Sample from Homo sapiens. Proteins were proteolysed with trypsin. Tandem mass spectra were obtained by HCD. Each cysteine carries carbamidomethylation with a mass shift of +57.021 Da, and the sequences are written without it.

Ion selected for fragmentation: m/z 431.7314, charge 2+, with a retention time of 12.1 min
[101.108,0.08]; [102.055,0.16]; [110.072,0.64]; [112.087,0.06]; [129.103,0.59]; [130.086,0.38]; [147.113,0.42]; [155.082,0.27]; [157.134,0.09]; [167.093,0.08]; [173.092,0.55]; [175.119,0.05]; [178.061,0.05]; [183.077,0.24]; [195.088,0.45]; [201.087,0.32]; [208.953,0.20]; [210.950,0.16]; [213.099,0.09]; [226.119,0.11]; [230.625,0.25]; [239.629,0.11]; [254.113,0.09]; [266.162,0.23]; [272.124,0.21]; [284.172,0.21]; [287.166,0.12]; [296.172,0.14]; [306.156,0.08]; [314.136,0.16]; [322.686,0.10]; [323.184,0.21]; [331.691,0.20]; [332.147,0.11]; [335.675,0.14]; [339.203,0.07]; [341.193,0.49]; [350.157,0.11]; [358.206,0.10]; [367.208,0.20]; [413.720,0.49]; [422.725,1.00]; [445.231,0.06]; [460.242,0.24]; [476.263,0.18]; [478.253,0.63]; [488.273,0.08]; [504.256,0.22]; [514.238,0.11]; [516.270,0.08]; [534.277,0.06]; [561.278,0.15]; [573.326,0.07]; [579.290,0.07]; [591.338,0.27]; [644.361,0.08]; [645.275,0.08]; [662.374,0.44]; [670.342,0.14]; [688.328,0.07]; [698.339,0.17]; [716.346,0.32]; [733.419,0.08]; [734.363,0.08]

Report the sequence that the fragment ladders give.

The 2+ precursor ion, m/z 431.7314, has neutral mass 861.448 Da.

The y series goes from the C-terminus, and its starting value is water plus a proton (19.018):
y1 147.113: +128.095 = K
y2 284.172: +137.059 = H
y3 341.193: +57.021 = G
y4 478.253: +137.060 = H
y5 591.338: +113.085 = L/I
y6 662.374: +71.036 = A
y7 733.419: +71.045 = A
From the final y ion to the full peptide (MH+): 129.04 = E

b-ion series, N-terminus onward, starting at 1.007 (a proton):
b2 201.087: +200.080 = a gap that may be A + E (this step gives no order)
b3 272.124: +71.037 = A
b? 579.290: +307.166 = residues left unassigned
b? 716.346: +137.056 = H
(MH+ - H2O) less the final b ion: 128.10 = K

The peptide EAALHGHK is the match, with a theoretical mass of 861.446 Da. The steps do not tell L from I, so the letters chosen there are not shown by the ladders.

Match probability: 0.99
Fragment ions: precursor-18^2 at 422.725, immonium H at 110.072, y4 at 478.253, y1-18 at 129.103, a2 at 173.092, y3 at 341.193, internal HG at 195.088, y6 at 662.374, y1 at 147.113, y1-17 at 130.086, b7 at 716.346, b2 at 201.087, y5 at 591.338, b2-18 at 183.077, y4-18 at 460.242, y2-18 at 266.162, b5-18 at 504.256, y2 at 284.172, b3 at 272.124, y3-18 at 323.184, y7^2 at 367.208, y6^2 at 331.691, b7-18 at 698.339, a1 at 102.055, b6-18 at 561.278, y5^2 at 296.172, y4^2 at 239.629, internal HGH at 332.147, b3-18 at 254.113, internal HG-28 at 167.093, y7 at 733.419, immonium K at 101.108, b6 at 579.290, internal LHGH at 445.231